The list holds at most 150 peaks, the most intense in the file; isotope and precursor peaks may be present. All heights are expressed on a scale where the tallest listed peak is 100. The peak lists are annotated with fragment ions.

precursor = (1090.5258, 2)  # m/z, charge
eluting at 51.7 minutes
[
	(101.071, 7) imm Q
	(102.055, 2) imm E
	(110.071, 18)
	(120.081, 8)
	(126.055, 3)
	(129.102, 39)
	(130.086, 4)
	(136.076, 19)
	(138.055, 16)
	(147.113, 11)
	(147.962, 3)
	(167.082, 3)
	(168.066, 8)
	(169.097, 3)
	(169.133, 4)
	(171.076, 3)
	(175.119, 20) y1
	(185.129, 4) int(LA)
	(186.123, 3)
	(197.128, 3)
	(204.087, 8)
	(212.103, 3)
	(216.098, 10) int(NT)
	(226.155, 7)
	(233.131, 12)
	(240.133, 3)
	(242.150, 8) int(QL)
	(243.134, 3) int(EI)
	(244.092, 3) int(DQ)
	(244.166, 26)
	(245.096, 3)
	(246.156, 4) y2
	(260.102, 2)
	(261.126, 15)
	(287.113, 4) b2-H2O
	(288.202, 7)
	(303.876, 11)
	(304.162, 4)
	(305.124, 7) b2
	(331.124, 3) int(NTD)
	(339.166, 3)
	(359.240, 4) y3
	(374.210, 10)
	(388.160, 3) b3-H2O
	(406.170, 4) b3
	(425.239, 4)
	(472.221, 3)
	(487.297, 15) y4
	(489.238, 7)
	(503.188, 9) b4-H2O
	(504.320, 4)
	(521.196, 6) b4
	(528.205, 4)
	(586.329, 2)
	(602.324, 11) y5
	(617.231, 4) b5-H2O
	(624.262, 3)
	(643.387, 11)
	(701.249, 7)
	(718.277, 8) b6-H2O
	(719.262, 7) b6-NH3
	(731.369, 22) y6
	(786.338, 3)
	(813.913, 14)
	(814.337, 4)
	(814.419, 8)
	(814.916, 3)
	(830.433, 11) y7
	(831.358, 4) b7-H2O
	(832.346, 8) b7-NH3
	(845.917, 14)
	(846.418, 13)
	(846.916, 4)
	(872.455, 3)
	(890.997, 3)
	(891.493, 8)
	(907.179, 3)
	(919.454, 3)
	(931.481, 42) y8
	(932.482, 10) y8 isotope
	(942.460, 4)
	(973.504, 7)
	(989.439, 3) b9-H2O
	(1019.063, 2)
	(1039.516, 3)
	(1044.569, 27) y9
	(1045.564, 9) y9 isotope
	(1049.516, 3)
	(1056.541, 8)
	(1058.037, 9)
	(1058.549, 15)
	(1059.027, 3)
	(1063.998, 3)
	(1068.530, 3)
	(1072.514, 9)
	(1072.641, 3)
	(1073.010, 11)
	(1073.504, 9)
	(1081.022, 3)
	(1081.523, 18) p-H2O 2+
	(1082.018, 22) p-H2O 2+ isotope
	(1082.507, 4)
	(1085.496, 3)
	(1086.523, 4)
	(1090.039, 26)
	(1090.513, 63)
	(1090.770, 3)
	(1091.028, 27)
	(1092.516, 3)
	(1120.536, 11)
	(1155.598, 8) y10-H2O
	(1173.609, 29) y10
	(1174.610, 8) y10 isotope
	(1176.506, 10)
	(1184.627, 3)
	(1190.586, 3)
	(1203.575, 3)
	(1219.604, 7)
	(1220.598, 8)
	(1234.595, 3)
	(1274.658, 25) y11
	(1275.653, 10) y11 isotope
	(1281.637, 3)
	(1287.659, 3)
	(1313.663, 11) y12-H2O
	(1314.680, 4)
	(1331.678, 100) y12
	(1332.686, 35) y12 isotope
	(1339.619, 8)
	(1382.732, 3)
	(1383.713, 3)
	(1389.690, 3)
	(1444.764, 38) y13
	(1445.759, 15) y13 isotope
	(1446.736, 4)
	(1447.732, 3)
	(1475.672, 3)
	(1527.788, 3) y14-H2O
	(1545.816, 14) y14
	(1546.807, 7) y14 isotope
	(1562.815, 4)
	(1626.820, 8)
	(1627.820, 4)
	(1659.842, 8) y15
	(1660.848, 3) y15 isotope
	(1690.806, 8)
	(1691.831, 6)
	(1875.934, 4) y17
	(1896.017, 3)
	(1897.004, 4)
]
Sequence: W(kyn)NTDNTLGTEITVEDQLAR [0.90]
Modified residues: oxidation to kynurenine on W1; Chemical formula: C91H146N26O36; Precursor error: -1.0 ppm; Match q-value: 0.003; From protein: Non-selective voltage-gated ion channel VDAC1 (VDAC1, P21796); Species: Homo sapiens

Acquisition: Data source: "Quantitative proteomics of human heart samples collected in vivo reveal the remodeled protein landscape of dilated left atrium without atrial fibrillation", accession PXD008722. Species sampled: Homo sapiens. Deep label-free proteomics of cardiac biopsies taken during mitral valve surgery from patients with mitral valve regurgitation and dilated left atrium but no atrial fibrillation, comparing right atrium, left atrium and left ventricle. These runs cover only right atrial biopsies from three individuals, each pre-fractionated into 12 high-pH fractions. Conditions of this sample: material: right atrium biopsy; clinical group: mitral valve regurgitation; fraction: 4. Peptides were produced with trypsin as the protease. Mass spectrometer Q Exactive, fragmentation HCD.